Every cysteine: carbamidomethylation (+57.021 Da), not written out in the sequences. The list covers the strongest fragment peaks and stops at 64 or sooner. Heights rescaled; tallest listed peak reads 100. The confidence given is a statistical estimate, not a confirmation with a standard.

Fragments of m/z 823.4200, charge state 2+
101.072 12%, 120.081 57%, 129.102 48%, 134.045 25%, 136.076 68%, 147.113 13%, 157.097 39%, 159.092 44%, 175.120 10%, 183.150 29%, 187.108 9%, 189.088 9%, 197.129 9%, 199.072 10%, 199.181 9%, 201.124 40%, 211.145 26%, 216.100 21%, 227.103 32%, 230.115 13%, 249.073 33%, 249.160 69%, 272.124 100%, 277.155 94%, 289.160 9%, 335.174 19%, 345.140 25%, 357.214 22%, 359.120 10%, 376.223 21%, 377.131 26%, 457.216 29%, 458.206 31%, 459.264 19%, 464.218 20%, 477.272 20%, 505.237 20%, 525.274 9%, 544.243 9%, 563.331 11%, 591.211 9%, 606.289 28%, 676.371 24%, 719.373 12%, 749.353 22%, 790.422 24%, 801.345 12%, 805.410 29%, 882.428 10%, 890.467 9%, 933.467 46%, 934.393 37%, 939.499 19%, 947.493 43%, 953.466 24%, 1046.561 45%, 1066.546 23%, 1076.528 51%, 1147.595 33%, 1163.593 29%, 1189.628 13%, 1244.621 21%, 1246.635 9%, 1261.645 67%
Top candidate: GVDINTLQEIVEGMK - 90%
Mods: none | Explained intensity: 32% | Organism: Homo sapiens | Order taken from the database: G1-V2, I10-V11, G13-M14
Fragment matches:
  101.07 imm. Q
  129.10 a2
  147.11 y1
  157.10 b2
  272.12 b3
  335.17 y3
  464.22 y4
  676.37 y6
  805.41 y7
  933.47 y8
  953.47 b9-NH3
  1046.56 y9
  1066.55 b10-NH3
  1147.60 y10
  1244.62 y11-NH3
  1261.65 y11
Likely interfering peptide: YILSDSSPAPEFPLAYLTSENR (3+), giving y1 175.12, b2 277.16, y2 289.16, b4 477.27, y4 505.24, y6 719.37, y7 882.43

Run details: Species sampled: Homo sapiens. Recorded for this sample: material: cell line. The spectra were recorded with HCD fragmentation.